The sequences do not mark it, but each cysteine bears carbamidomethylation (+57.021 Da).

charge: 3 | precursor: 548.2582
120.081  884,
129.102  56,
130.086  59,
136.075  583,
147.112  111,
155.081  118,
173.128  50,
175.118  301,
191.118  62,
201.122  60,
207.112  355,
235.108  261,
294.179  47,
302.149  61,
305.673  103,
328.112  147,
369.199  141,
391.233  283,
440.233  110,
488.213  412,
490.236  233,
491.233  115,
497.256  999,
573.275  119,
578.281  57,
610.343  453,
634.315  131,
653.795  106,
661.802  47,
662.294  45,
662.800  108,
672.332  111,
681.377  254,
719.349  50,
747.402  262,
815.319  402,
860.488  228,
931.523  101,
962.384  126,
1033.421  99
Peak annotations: 175.118 y1, 369.199 y3, 440.233 y4, 497.256 y5, 610.343 y6, 305.673 y6 2+, 681.377 y7, 578.281 y11 2+, 155.081 b2, 302.149 b3, 488.213 b5, 815.319 b8, 962.384 b9, 1033.421 b10, 662.800 y13-NH3 2+, 328.112 internal DPD, 120.081 F immonium
Putative IDs:
* PGFADPDDFALGAGHR - 0.99
Molecular formula: C73H103N21O23
Calculated monoisotopic mass: 1641.7536 Da
Intensity explained: 58%
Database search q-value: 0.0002
Source protein: Protein FAM83H (Fam83h, Q148V8)
Position in protein: 480-495
Measured neutral mass: 1641.753 Da
Residues the ladder does not order: P1-G2, A4-D5, P6-D8, G14-H15

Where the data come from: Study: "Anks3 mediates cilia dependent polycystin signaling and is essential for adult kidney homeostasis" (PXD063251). organism=Mus musculus. Sample details: strain: Pkd1 flox/flox; Pax8rtTA; TetOCre; material: primary kidney cell culture; extract: anti-Anks3 immunoprecipitate, 75 kDa gel band. Proteolytic enzyme: trypsin. The instrument was Q Exactive Plus.